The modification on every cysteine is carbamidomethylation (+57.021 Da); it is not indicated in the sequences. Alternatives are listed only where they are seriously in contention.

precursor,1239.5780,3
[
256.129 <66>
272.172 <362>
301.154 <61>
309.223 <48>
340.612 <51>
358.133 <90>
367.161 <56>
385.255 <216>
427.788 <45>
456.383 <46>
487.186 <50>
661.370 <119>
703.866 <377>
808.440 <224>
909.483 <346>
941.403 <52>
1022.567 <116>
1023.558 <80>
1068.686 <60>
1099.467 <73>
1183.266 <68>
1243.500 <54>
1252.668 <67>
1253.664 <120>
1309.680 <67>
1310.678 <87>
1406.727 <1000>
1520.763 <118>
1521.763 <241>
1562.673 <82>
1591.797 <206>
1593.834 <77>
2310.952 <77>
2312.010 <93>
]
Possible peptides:
* SVNQDEPTMYHLFYGDEVANPGTELTFFEIPR - 0.90
Modified residues: none
Share of listed intensity explained: 75%
Cleavages seen: 13 of 31
Protein match: Putative ring-cleaving dioxygenase MhqA (mhqA, O34689)
Taxon: Bacillus subtilis
Observed mass: 3715.712 Da
Fragment annotation:
ion	m/z
internal PGT	256.13
y2	272.17
b3	301.15
internal NQD	358.13
y3	385.26
y5	661.37
y12^2+	703.87
y6	808.44
y7	909.48
y8	1022.57
y10	1252.67
y11	1309.68
y11 M+1	1310.68
y12	1406.73
y13	1520.76
b13	1562.67
y14	1591.80
b20	2310.95

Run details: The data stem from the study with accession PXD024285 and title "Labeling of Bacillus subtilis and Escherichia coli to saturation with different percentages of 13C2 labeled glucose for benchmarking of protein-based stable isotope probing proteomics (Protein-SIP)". Organisms in this study: Escherichia coli and Bacillus subtilis subsp. subtilis 6051-HGW. For digestion, trypsin was used. Which instrument and fragmentation? Q Exactive Plus and HCD.